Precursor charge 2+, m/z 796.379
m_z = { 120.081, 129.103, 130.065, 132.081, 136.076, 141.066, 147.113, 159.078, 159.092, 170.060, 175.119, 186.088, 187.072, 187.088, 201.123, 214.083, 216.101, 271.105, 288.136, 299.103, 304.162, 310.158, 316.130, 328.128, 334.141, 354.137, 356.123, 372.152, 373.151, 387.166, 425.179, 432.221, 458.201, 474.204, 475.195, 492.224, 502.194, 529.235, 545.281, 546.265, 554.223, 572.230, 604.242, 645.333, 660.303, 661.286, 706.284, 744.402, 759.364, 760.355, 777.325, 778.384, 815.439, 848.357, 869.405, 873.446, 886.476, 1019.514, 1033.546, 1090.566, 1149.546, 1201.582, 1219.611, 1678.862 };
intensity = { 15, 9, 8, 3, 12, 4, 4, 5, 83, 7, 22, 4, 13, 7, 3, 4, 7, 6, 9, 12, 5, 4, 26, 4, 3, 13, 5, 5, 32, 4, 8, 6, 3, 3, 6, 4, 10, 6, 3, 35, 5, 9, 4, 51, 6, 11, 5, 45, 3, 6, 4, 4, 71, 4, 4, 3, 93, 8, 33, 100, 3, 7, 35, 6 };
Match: GEWEGFAAVVNQER
ID confidence: secure
Elemental formula: C70H102N20O23
Theoretical neutral mass: 1590.7427 Da
Share of listed intensity explained: 76%
Bonds covered: 12 of 13
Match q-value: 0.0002
Species: Sordaria macrospora
Observed mass: 1590.743 Da
Residues the ladder does not order: G1-E2
What each peak is:
1090.57,y10
886.48,y8
159.09,imm W
815.44,y7
645.33,y5
744.40,y6
546.27,y4
1219.61,y11
1033.55,y9
373.15,b3
316.13,internal EW
175.12,y1
120.08,imm F
187.07,b2
502.19,b4
288.14,internal EW-CO
432.22,y3
529.24,y4-NH3
372.15,internal NQE
304.16,y2
159.08,a2
706.28,b6
848.36,b8
777.33,b7
759.36,y13-NH3++
334.14,internal EGF

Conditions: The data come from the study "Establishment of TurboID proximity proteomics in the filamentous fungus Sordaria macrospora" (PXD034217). Sample source (organism): Sordaria macrospora. Recorded for this sample: material: mycelium; medium: Sordaria Westergaard's medium with 50 nM biotin and 40 mg/L arginine; time: 4 days growth; treatment: biotin boost 10 µM, 30 min; extract: biotin affinity purification (Strep-Tactin). The proteins underwent trypsin digestion. The instrument was Q Exactive HF. These are deconvoluted peaks, so an ion of higher charge, the precursor included, can appear at its 1+ m/z.